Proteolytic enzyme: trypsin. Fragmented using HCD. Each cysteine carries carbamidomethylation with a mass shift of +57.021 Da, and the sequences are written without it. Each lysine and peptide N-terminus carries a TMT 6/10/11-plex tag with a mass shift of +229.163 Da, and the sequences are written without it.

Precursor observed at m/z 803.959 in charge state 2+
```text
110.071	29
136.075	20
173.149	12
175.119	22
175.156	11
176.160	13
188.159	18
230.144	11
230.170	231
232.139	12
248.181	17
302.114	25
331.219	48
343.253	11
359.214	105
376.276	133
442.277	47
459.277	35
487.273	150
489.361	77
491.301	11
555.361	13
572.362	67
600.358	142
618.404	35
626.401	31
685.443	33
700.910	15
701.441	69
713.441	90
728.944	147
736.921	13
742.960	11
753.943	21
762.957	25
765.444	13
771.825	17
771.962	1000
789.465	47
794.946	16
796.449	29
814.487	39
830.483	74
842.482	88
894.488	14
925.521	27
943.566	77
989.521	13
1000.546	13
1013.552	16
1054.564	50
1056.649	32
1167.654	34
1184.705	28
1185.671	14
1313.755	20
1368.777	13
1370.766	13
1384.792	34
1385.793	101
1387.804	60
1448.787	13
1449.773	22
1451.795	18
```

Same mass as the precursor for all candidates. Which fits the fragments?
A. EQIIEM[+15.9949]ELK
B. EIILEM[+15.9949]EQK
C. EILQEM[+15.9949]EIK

Candidate A. b and y ions with a match: 11 for A, 2 for B and 9 for C.

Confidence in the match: very high
Labelled peaks: y1 (376.276), y2 (489.361), y3 (618.404), y4 (765.444), y5 (894.488), b1 (359.214), b2 (487.273), b3 (600.358), b4 (713.441), b5 (842.482), b6 (989.521), y4-CH4SO (701.441), y5-CH4SO (830.483), y6-CH4SO (943.566), y7-CH4SO (1056.649), y8-CH4SO (1184.705), b6-CH4SO (925.521), b7-CH4SO (1054.564), b8-CH4SO (1167.654), a1 (331.219), a2 (459.277), a3 (572.362), a4 (685.443), a5 (814.487), p-CH4SO++ (771.962), tag ion (230.170)